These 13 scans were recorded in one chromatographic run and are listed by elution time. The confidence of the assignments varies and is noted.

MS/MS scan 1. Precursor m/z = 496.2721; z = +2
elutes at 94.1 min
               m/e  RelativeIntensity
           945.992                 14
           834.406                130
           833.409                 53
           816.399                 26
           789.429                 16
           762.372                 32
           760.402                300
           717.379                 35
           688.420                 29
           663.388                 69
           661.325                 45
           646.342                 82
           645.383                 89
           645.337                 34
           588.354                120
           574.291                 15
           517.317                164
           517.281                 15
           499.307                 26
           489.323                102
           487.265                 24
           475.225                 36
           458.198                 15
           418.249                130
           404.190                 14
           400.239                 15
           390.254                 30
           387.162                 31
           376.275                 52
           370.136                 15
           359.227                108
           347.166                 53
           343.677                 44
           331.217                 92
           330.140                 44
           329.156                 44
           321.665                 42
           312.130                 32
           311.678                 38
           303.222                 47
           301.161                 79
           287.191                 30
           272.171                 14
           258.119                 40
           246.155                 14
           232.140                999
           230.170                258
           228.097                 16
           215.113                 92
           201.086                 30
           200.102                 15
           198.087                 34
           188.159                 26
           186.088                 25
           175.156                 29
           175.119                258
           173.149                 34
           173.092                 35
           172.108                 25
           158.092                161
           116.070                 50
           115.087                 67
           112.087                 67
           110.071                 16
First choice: [+229.1629]-TSVAGN[+0.9840]GR, probability 99%
Modifications: a TMT 6/10/11-plex tag on the N-terminus and deamidation on N6; Backbone bonds with an ion: 7 of 7; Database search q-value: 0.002; Source protein: Uncharacterized protein (CHLRE_16g683147v5, A0A2K3CW18); Protein's organism: Chlamydomonas reinhardtii
Peak labels: 175.119 [y1] | 232.140 [y2] | 347.166 [y3] | 404.190 [y4] | 475.225 [y5] | 574.291 [y6] | 661.325 [y7] | 331.217 [b1] | 418.249 [b2] | 517.317 [b3] | 588.354 [b4] | 760.402 [b6] | 158.092 [y1-NH3] | 215.113 [y2-NH3] | 329.156 [y3-H2O] | 330.140 [y3-NH3] | 387.162 [y4-NH3] | 458.198 [y5-NH3] | 400.239 [b2-H2O] | 499.307 [b3-H2O] | 303.222 [a1] | 390.254 [a2] | 489.323 [a3] | 487.265 [p-H2O++] | 112.087 [imm(R-NH3)] | 230.170 [tag ion]

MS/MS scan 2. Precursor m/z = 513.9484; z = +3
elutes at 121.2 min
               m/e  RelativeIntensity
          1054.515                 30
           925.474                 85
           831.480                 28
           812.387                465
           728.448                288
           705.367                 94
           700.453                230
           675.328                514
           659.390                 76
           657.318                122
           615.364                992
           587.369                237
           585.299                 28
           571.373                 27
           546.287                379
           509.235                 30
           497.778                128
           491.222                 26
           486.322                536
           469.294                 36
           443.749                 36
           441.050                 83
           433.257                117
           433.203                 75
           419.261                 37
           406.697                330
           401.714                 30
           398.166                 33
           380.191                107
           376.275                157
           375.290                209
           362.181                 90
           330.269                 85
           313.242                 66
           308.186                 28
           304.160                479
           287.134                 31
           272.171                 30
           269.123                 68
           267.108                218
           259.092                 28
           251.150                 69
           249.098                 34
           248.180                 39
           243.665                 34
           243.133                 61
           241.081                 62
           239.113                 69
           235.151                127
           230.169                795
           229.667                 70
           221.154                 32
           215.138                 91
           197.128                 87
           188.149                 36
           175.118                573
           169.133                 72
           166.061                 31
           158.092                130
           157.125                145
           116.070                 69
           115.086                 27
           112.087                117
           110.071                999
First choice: K[+229.1629]QEIHEIEER, probability 85%; [+229.1629]-KQEIHEIEER, probability 10%
Localization is not certain.
Modifications: a TMT 6/10/11-plex tag on K1; Backbone bonds with an ion: 8 of 9; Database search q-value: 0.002; Source protein: Dynein regulatory complex subunit 4 (DRC4, Q7XJ96); Protein's organism: Chlamydomonas reinhardtii
Peak labels under the best match: 175.118 [y1] | 304.160 [y2] | 433.203 [y3] | 546.287 [y4] | 675.328 [y5] | 812.387 [y6] | 406.697 [y6++] | 925.474 [y7] | 1054.515 [y8] | 486.322 [b2] | 243.665 [b2++] | 615.364 [b3] | 308.186 [b3++] | 728.448 [b4] | 433.257 [b5++] | 497.778 [b6++] | 158.092 [y1-NH3] | 287.134 [y2-NH3] | 657.318 [y5-H2O] | 469.294 [b2-NH3] | 235.151 [b2-NH3++] | 330.269 [a1] | 587.369 [a3] | 700.453 [a4] | 215.138 [internal-EI-CO] | 239.113 [internal-HE-CO] | 241.081 [internal-EE-H2O] | 243.133 [internal-EI] | 249.098 [internal-HE-H2O] | 251.150 [internal-IH] | 259.092 [internal-EE] | 267.108 [internal-HE] | 362.181 [internal-EIH-H2O] | 380.191 [internal-EIH] | 509.235 [internal-EIHE] | 110.071 [imm(H)] | 112.087 [imm(R-NH3)] | 230.169 [tag ion]

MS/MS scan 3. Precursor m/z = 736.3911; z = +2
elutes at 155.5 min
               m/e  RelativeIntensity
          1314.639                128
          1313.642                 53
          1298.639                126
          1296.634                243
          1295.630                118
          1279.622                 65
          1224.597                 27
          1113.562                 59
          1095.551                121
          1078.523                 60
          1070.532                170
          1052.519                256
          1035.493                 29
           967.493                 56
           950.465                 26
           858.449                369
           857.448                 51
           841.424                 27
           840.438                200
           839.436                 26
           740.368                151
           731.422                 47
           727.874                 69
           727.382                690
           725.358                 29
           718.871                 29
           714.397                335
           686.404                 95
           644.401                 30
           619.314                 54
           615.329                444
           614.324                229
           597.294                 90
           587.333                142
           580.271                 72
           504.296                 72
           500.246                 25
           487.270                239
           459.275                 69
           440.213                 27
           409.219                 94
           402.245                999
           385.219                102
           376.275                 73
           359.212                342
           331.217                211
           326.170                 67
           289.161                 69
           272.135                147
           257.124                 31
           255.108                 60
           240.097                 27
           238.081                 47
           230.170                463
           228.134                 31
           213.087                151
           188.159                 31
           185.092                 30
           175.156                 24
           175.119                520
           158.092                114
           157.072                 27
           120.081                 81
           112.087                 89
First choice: none found

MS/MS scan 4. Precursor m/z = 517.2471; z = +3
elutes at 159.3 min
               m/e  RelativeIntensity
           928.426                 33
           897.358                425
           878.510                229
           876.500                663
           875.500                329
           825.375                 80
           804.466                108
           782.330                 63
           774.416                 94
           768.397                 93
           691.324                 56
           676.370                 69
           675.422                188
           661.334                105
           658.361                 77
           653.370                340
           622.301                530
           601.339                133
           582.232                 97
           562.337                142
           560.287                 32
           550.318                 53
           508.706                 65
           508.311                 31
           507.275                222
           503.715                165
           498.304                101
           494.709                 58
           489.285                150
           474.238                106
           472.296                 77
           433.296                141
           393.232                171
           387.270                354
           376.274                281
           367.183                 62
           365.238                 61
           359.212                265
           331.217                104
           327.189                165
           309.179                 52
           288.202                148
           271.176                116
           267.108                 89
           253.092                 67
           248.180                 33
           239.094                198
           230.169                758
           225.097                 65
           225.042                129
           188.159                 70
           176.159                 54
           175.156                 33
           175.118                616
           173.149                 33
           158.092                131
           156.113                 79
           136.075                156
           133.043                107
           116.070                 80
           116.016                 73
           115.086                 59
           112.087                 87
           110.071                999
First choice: [+229.1629]-YNDC[+57.0215]N[+0.9840]HEVLR, probability 99%
Modifications: a TMT 6/10/11-plex tag on the N-terminus, carbamidomethylation on C4 and deamidation on N5; Backbone bonds with an ion: 8 of 9; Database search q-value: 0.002; Source protein: Uncharacterized protein (CHLRE_01g017650v5, A0A2K3E5X9); Protein's organism: Chlamydomonas reinhardtii
Peak labels: 175.118 [y1] | 288.202 [y2] | 387.270 [y3] | 653.370 [y5] | 327.189 [y5++] | 768.397 [y6] | 928.426 [y7] | 393.232 [b1] | 507.275 [b2] | 622.301 [b3] | 782.330 [b4] | 897.358 [b5] | 582.232 [b7++] | 158.092 [y1-NH3] | 271.176 [y2-NH3] | 498.304 [y4-H2O] | 508.706 [b6-H2O++] | 365.238 [a1] | 225.097 [internal-N[+0.9840]H-CO] | 253.092 [internal-N[+0.9840]H] | 267.108 [internal-HE] | 110.071 [imm(H)] | 112.087 [imm(R-NH3)] | 133.043 [imm(C(cam))] | 136.075 [imm(Y)] | 230.169 [tag ion]

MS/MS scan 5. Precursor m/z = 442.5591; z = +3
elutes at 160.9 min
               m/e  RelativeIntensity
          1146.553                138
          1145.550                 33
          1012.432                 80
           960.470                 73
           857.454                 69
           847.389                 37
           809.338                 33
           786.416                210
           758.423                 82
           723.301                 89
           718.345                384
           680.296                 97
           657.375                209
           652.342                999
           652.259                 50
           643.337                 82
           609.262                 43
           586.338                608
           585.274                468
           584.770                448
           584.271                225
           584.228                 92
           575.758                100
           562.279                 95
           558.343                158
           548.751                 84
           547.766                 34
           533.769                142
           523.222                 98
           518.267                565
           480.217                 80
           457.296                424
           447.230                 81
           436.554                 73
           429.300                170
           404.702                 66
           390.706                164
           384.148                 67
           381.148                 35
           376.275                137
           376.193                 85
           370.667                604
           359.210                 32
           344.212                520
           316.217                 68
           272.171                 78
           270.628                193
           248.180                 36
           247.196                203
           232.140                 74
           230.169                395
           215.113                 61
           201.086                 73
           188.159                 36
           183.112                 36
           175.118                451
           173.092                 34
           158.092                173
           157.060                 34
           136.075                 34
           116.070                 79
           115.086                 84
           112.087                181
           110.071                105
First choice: [+229.1629]-NLEAEAAGSGR + a sodium ion in place of a proton (+21.982 Da) (site open), probability 90%
Peak labels: 175.118 [y1] | 232.140 [y2] | 376.193 [y4] | 447.230 [y5] | 518.267 [y6] | 370.667 [y8++] | 344.212 [b1] | 457.296 [b2] | 586.338 [b3] | 657.375 [b4] | 158.092 [y1-NH3] | 215.113 [y2-NH3] | 652.259 [y7-NH3] | 723.301 [y8-NH3] | 316.217 [a1] | 429.300 [a2] | 558.343 [a3] | 436.554 [p-H2O+++] | 173.092 [internal-EA-CO] | 201.086 [internal-EA] | 112.087 [imm(R-NH3)] | 230.169 [tag ion]

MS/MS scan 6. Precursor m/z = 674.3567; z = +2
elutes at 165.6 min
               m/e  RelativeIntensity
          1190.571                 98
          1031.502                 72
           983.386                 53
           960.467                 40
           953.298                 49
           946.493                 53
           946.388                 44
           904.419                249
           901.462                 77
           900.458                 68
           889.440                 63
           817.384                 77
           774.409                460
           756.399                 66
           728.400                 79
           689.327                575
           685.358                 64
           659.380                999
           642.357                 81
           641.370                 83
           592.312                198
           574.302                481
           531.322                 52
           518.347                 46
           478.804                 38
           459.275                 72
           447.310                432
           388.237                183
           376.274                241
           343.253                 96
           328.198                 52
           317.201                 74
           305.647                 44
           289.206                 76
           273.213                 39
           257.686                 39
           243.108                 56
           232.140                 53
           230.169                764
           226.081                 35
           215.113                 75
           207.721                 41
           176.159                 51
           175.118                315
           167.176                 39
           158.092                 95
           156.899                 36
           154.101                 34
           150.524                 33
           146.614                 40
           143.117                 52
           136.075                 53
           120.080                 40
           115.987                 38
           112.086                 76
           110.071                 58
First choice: [+229.1629]-SAADN[+0.9840]QSVLGR, probability 99%
Modifications: a TMT 6/10/11-plex tag on the N-terminus and deamidation on N5; Backbone bonds with an ion: 9 of 10; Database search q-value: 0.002; Source protein: MIR domain-containing protein (CHLRE_16g665450v5, A0A2K3CTW4); Protein's organism: Chlamydomonas reinhardtii
Peak labels: 175.118 [y1] | 232.140 [y2] | 531.322 [y5] | 659.380 [y6] | 774.409 [y7] | 889.440 [y8] | 960.467 [y9] | 1031.502 [y10] | 317.201 [b1] | 388.237 [b2] | 459.275 [b3] | 574.302 [b4] | 689.327 [b5] | 817.384 [b6] | 904.419 [b7] | 158.092 [y1-NH3] | 215.113 [y2-NH3] | 328.198 [y3-NH3] | 641.370 [y6-H2O] | 642.357 [y6-NH3] | 756.399 [y7-H2O] | 289.206 [a1] | 112.086 [imm(R-NH3)] | 230.169 [tag ion]

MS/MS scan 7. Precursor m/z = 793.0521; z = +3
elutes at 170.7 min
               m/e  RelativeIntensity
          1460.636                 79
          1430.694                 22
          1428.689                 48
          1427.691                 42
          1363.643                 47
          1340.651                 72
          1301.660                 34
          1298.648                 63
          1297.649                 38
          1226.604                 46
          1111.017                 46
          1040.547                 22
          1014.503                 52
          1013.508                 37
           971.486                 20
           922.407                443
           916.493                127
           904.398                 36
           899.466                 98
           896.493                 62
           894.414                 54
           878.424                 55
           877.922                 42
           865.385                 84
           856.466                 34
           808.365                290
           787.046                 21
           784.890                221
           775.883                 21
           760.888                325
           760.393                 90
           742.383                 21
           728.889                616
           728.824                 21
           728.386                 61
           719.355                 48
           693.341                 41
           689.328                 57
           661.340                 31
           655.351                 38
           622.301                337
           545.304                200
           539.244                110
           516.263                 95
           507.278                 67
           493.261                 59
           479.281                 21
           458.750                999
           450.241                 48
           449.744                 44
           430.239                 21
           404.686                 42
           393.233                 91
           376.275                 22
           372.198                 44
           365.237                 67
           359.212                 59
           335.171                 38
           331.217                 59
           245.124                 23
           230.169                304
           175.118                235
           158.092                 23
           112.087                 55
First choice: [+229.1629]-YNDADGGPPGTAN[+0.9840]GGTRPSVSR picked at isotope +1, probability 90%
Modifications: a TMT 6/10/11-plex tag on the N-terminus and deamidation on N13; Backbone bonds with an ion: 12 of 21; Source protein: Uncharacterized protein (CHLRE_12g511300v5, A0A2K3D2J5); Protein's organism: Chlamydomonas reinhardtii
Peak labels: 175.118 [y1] | 545.304 [y5] | 430.239 [y8++] | 916.493 [y9] | 458.750 [y9++] | 516.263 [y10++] | 784.890 [y17++] | 877.922 [y19++] | 393.233 [b1] | 507.278 [b2] | 622.301 [b3] | 693.341 [b4] | 808.365 [b5] | 865.385 [b6] | 922.407 [b7] | 1460.636 [b13] | 158.092 [y1-NH3] | 245.124 [y2-NH3] | 899.466 [y9-NH3] | 449.744 [y9-H2O++] | 450.241 [y9-NH3++] | 1013.508 [y10-H2O] | 1340.651 [y14-NH3] | 719.355 [y15-NH3++] | 775.883 [y17-H2O++] | 904.398 [b7-H2O] | 365.237 [a1] | 479.281 [a2] | 894.414 [a7] | 787.046 [p-NH3+++] | 372.198 [internal-GGTR] | 539.244 [internal-PPGTAN[+0.9840]] | 112.087 [imm(R-NH3)] | 230.169 [tag ion] | 878.424 [y19++ isotope] | 1014.503 [y10-H2O isotope]

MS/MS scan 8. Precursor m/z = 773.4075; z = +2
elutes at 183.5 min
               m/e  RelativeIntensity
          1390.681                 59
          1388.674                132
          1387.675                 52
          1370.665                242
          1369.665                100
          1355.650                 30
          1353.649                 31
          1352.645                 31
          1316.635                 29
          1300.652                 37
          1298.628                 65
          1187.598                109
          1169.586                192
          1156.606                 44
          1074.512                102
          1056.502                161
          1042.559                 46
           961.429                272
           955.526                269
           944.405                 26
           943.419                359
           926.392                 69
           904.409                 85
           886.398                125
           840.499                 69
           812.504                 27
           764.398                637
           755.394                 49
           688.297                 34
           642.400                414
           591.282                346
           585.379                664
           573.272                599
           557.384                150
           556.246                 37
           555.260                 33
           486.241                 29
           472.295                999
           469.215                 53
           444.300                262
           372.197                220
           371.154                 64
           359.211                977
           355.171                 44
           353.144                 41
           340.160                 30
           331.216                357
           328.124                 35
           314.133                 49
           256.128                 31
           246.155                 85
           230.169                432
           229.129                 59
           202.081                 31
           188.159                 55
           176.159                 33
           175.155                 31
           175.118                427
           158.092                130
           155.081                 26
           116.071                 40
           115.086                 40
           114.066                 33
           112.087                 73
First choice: unassigned

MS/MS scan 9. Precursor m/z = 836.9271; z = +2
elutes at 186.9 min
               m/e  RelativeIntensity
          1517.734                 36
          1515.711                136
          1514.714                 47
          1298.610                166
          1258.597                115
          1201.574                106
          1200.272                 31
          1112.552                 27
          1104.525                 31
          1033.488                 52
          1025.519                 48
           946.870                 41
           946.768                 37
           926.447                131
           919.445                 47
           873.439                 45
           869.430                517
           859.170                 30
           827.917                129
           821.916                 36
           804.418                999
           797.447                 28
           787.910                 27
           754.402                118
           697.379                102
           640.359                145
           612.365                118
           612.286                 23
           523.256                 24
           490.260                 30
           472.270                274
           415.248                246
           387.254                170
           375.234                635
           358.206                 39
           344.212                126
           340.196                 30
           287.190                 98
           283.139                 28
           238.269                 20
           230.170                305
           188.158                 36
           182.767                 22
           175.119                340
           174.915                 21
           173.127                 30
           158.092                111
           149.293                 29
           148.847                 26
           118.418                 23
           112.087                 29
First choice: [+229.1629]-GGAGPAGGN[+0.9840]GVSADSLR, probability 99%
Modifications: a TMT 6/10/11-plex tag on the N-terminus and deamidation on N9; Backbone bonds with an ion: 15 of 16; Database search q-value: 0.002; Source protein: Uncharacterized protein (CHLRE_12g511000v5, A8IKR6); Protein's organism: Chlamydomonas reinhardtii
Peak labels: 175.119 [y1] | 375.234 [y3] | 490.260 [y4] | 804.418 [y8] | 919.445 [y9] | 1033.488 [y11] | 1104.525 [y12] | 1201.574 [y13] | 1258.597 [y14] | 287.190 [b1] | 344.212 [b2] | 415.248 [b3] | 472.270 [b4] | 640.359 [b6] | 697.379 [b7] | 754.402 [b8] | 869.430 [b9] | 926.447 [b10] | 1025.519 [b11] | 1112.552 [b12] | 1298.610 [b14] | 158.092 [y1-NH3] | 358.206 [y3-NH3] | 387.254 [a3] | 612.365 [a6] | 827.917 [p-H2O++] | 283.139 [internal-GAGP] | 112.087 [imm(R-NH3)] | 230.170 [tag ion]

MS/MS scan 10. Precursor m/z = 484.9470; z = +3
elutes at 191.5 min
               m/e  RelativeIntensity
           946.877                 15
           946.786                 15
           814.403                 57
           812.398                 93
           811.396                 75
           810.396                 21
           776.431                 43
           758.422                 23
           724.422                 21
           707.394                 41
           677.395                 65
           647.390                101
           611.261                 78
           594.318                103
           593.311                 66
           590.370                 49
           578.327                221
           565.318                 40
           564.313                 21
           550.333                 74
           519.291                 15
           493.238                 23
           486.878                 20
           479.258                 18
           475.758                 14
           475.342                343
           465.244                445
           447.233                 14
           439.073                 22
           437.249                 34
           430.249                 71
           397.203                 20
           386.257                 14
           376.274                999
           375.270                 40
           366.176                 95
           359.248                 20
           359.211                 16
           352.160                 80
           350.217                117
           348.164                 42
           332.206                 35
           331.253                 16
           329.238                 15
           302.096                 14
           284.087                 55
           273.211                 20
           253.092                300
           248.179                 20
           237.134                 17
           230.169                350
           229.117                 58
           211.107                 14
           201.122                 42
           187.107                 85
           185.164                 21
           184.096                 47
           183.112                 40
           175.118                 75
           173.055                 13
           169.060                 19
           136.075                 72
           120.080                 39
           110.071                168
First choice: LVHDIVEGDVK[+229.1629], probability 99%
Modifications: a TMT 6/10/11-plex tag on K11; Backbone bonds with an ion: 8 of 10; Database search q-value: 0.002; Source protein: Radial spoke protein 17 (RSP17, Q27YT8); Protein's organism: Chlamydomonas reinhardtii
Peak labels: 376.274 [y1] | 475.342 [y2] | 590.370 [y3] | 647.390 [y4] | 776.431 [y5] | 350.217 [b3] | 465.244 [b4] | 578.327 [b5] | 677.395 [b6] | 359.248 [y1-NH3] | 758.422 [y5-H2O] | 332.206 [b3-H2O] | 447.233 [b4-H2O] | 185.164 [a2] | 437.249 [a4] | 550.333 [a5] | 173.055 [internal-GD] | 201.122 [internal-DI-CO] | 229.117 [internal-DI] | 237.134 [internal-VH] | 253.092 [internal-HD] | 284.087 [internal-EGD-H2O] | 302.096 [internal-EGD] | 352.160 [internal-VHD] | 366.176 [internal-HDI] | 110.071 [imm(H)] | 230.169 [tag ion]

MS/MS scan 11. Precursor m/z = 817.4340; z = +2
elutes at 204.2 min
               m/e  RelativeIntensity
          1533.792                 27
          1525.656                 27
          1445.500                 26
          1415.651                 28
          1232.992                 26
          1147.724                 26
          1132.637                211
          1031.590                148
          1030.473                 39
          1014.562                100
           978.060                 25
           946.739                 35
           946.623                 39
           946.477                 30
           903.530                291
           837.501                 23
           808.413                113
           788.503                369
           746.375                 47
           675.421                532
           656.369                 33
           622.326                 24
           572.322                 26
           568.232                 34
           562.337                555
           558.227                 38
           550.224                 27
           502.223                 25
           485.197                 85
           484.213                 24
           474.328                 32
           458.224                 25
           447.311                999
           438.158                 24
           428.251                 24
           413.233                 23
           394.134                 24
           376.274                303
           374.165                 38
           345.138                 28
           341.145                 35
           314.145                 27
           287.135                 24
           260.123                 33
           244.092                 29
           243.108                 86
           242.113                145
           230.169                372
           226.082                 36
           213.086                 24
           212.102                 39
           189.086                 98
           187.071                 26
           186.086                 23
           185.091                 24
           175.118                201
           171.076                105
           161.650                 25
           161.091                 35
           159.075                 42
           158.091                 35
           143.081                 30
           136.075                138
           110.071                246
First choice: TSANQTQDIIDAK[+229.1629], probability 99%
Modifications: a TMT 6/10/11-plex tag on K13; Backbone bonds with an ion: 11 of 12; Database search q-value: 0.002; Source protein: Uncharacterized protein (CHLRE_09g392282v5, A0A2K3DE97); Protein's organism: Chlamydomonas reinhardtii
Peak labels: 376.274 [y1] | 447.311 [y2] | 562.337 [y3] | 675.421 [y4] | 788.503 [y5] | 903.530 [y6] | 1031.590 [y7] | 1132.637 [y8] | 189.086 [b2] | 260.123 [b3] | 374.165 [b4] | 502.223 [b5] | 1014.562 [y7-NH3] | 171.076 [b2-H2O] | 242.113 [b3-H2O] | 484.213 [b5-H2O] | 485.197 [b5-NH3] | 161.091 [a2] | 158.091 [internal-AN-CO] | 159.075 [internal-SA] | 186.086 [internal-AN] | 187.071 [internal-DA] | 243.108 [internal-NQ] | 244.092 [internal-QD] | 314.145 [internal-ANQ] | 345.138 [internal-TQD] | 458.224 [internal-TQDI] | 230.169 [tag ion]

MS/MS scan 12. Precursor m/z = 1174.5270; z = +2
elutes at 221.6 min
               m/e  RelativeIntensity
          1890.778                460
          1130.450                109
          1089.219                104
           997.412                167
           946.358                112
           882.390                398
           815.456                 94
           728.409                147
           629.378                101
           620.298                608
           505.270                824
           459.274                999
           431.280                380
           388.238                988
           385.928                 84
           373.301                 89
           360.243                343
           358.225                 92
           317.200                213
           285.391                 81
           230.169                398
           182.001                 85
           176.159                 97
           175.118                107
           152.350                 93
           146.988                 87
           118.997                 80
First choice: [+229.1629]-SAAPTASGGGYSDDFDDAATSR, probability 90%
Modifications: a TMT 6/10/11-plex tag on the N-terminus; Backbone bonds with an ion: 9 of 21; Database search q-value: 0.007; Source protein: SAM domain-containing protein (CHLRE_01g004550v5, A0A2K3E531); Protein's organism: Chlamydomonas reinhardtii
Peak labels: 175.118 [y1] | 505.270 [y5] | 620.298 [y6] | 882.390 [y8] | 997.412 [y9] | 317.200 [b1] | 388.238 [b2] | 459.274 [b3] | 728.409 [b6] | 360.243 [a2] | 431.280 [a3] | 230.169 [tag ion]

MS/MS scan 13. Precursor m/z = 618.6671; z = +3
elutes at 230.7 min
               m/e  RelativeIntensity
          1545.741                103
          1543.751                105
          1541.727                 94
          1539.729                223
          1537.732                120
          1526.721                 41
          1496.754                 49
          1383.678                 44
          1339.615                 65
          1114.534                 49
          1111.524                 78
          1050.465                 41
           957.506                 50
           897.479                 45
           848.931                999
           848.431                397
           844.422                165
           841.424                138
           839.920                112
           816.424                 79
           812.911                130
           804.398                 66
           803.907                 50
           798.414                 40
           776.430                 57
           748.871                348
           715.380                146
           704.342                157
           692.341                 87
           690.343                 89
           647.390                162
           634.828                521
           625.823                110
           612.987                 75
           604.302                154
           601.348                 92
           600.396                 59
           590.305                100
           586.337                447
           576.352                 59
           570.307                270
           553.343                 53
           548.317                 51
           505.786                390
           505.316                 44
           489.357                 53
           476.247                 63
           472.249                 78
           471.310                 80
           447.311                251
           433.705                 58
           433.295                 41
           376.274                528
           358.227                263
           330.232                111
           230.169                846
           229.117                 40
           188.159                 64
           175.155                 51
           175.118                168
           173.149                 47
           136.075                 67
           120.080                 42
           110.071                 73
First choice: [+229.1629]-QIDEELVEAEAK[+229.1629] plus a sodium ion in place of a proton (+21.982 Da), site not determined, probability 90%
Peak labels: 376.274 [y1] | 447.311 [y2] | 576.352 [y3] | 647.390 [y4] | 798.414 [y5] | 897.479 [y6] | 505.786 [y7++] | 570.307 [y8++] | 634.828 [y9++] | 1383.678 [y10] | 692.341 [y10++] | 1496.754 [y11] | 358.227 [b1] | 471.310 [b2] | 586.337 [b3] | 715.380 [b4] | 844.422 [b5] | 957.506 [b6] | 625.823 [y9-H2O++] | 330.232 [a1] | 816.424 [a5] | 612.987 [p-NH3+++] | 229.117 [internal-ID] | 230.169 [tag ion]

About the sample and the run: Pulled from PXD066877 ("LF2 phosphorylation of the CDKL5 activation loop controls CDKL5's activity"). Taxonomy: Chlamydomonas reinhardtii. Recorded for this sample: method: TMT 6-plex, Q Exactive Plus. Enzymatic digestion was performed using trypsin. Fragmented using HCD.